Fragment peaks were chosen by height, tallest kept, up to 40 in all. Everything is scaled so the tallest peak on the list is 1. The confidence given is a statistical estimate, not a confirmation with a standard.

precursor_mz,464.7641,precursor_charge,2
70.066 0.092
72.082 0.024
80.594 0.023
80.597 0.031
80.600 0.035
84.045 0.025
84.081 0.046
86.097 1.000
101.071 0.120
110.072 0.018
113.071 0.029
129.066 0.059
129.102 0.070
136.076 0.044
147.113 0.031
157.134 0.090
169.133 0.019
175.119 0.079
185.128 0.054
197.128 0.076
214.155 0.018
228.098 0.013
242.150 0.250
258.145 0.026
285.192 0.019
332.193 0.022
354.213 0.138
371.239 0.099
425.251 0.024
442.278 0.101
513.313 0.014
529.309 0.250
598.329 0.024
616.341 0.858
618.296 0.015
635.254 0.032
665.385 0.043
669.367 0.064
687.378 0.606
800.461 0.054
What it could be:
1. GALASSAPVR [0.99]
Modified residues: none | Molecular formula: C39H69N13O13 | Monoisotopic mass: 927.5138 Da | Precursor mass error: -0.1 ppm | Bond coverage: 7 of 9 | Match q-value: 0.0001 | Source protein: Family S28 unassigned peptidase (S28 family) (G4VRT6) | Position in protein: 175-184 | Species: Schistosoma mansoni | Neutral mass: 927.514 Da
Labelled peaks: 70.066 imm. P, 72.082 imm. V, 86.097 imm. L/I, 101.071 a2, 129.066 b2, 157.134 int AL-28, 169.133 int PV-28, 175.119 y1, 185.128 int AL, 197.128 int PV, 214.155 a3, 242.150 b3, 354.213 y3-17, 371.239 y3, 425.251 y4-17, 442.278 y4, 529.309 y5, 598.329 y6-18, 616.341 y6, 669.367 y7-18, 687.378 y7, 800.461 y8

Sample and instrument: The sample was sourced from Schistosoma mansoni. Sample conditions: material: esophageal fragment; time: adult, 45 days after mouse infection. Proteolysis was carried out with trypsin.